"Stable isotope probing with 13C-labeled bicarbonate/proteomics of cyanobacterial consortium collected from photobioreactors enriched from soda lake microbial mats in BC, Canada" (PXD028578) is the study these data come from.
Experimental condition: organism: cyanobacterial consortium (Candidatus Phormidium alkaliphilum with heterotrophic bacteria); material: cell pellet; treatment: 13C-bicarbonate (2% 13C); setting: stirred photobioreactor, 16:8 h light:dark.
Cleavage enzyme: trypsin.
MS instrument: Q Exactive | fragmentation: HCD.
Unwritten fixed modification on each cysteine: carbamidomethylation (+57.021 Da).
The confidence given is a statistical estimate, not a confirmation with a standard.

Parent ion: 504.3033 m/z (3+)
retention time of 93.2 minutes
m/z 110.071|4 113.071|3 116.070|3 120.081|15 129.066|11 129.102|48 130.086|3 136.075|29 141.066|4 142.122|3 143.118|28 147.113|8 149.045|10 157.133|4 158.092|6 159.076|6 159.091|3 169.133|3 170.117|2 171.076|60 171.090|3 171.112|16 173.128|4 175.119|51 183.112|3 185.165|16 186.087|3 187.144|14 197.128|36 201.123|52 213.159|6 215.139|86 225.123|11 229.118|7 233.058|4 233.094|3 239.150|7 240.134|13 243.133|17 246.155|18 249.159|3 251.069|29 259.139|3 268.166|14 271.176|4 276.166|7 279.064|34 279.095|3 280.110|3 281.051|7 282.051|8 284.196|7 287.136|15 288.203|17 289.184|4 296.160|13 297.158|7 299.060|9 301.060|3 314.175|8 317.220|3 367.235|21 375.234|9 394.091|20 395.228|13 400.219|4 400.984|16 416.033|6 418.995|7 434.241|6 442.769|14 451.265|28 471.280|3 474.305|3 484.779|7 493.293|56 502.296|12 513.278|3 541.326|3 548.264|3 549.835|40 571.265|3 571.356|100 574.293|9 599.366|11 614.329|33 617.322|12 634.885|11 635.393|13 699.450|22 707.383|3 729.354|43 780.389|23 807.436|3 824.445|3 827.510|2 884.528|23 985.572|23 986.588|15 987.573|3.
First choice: ELAVITGQKPVVTR (99%)
PTMs: none | Molecular formula: C67H119N19O20 | Calculated monoisotopic mass: 1509.8879 Da | Precursor mass error: +0.1 ppm | Intensity explained: 40% | Cleavages seen: 12 of 13
Interpreted peaks: 158.092 y1-17, 175.119 y1, 215.139 a2, 225.123 b2-18, 243.133 b2, 259.139 y2-17, 276.166 y2, 284.196 int LAV, 287.136 int TGQ, 296.160 b3-18, 314.175 b3, 375.234 y3, 395.228 b4-18, 400.219 int ITGQ, 442.769 y8^2, 474.305 y4, 484.779 y9-17^2, 493.293 y9^2, 541.326 y10-17^2, 549.835 y10^2, 571.356 y5, 599.366 y11^2, 634.885 y12^2, 635.393 y12^2 13C, 699.450 y6, 827.510 y7, 884.528 y8, 985.572 y9